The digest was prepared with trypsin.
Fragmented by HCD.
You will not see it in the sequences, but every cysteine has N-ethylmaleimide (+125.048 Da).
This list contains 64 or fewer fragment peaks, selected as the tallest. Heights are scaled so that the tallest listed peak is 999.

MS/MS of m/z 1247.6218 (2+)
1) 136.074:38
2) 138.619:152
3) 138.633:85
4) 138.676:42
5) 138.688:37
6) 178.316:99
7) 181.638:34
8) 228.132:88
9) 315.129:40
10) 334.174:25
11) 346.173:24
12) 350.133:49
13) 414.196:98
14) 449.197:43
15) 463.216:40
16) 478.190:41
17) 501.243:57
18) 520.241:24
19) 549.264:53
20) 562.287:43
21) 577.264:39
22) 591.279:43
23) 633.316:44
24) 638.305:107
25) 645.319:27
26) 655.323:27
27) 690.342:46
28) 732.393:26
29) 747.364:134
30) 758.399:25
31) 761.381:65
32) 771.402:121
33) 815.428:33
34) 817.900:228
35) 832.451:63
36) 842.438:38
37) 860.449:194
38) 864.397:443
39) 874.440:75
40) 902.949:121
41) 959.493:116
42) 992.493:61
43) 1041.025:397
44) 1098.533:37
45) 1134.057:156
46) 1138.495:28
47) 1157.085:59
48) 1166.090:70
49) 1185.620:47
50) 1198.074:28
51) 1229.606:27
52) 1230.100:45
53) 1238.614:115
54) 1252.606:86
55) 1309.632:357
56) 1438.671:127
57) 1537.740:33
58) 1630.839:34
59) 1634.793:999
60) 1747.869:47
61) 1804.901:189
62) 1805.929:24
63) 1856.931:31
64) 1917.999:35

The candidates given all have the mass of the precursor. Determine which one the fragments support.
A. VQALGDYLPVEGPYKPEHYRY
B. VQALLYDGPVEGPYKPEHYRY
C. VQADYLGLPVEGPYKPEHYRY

Option C.

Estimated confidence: 99%
Fragment ions: 136.07: Y immonium, 228.13: b(2), 315.13: int QAD, 334.17: int YLG, 350.13: int ADY, 414.20: b(4), 463.22: int ADYL, 478.19: int QADY, 501.24: y(3), 549.26: a(5), 577.26: b(5), 638.31: y(4), 655.32: y(10) 2+, 690.34: b(6), 747.36: b(7), 817.90: y(13) 2+, 832.45: a(8), 842.44: b(8)-H2O, 860.45: b(8), 864.40: y(6), 874.44: y(14) 2+, 902.95: y(15) 2+, 959.49: y(16) 2+, 992.49: y(7), 1041.03: y(17) 2+, 1098.53: y(18) 2+, 1134.06: y(19) 2+, 1157.09: b(20) 2+, 1185.62: b(11), 1198.07: y(20) 2+, 1238.61: parent-H2O 2+, 1252.61: y(9), 1309.63: y(10), 1438.67: y(11), 1537.74: y(12), 1630.84: b(15), 1634.79: y(13), 1747.87: y(14), 1804.90: y(15), 1856.93: b(17), 1918.00: y(16)